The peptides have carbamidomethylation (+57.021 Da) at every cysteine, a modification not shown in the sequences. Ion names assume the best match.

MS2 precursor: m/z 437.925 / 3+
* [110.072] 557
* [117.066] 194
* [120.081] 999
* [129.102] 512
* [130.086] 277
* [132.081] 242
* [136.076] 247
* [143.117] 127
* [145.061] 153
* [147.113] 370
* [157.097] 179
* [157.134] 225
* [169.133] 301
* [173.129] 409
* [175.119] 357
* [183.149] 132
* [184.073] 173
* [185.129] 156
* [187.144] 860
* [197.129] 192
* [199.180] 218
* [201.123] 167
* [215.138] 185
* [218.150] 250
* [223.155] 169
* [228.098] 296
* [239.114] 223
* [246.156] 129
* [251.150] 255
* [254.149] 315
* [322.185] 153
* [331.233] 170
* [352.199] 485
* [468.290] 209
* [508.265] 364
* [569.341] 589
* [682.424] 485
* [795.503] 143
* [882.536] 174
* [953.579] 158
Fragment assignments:
147.113 → y1
218.150 → y2
331.233 → y3
468.290 → y4
569.341 → y5
682.424 → y6
795.503 → y7
882.536 → y8
953.579 → y9
145.061 → b2
129.102 → y1-H2O
130.086 → y1-NH3
201.123 → y2-NH3
228.098 → b3-H2O
117.066 → a2
322.185 → int HIA
352.199 → int ITH
110.072 → immonium H
Ranking:
1. GSTIASLITHIAK, 0.99
Formula: C58H102N16O18 | Calculated mass: 1310.7558 Da | Share of listed intensity explained: 45% | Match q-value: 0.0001 | Protein match: DNA-directed RNA polymerase, mitochondrial (cyt-5, P38671) | Residues: 473-485 | Organism: Neurospora crassa | Order not shown by the fragments: G1-S2, T3-I4

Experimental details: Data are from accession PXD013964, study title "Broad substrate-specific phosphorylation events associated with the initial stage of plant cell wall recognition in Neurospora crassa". This sample is of Neurospora crassa origin. The sample: strain: FGSC 2489; genotype: wild type; medium: Vogel's salts, pre-grown on 2% sucrose; treatment: glucomannodextrins; dose: 2 mM; time: 2 minute. The proteins were cleaved with trypsin. The spectra were recorded on Q Exactive.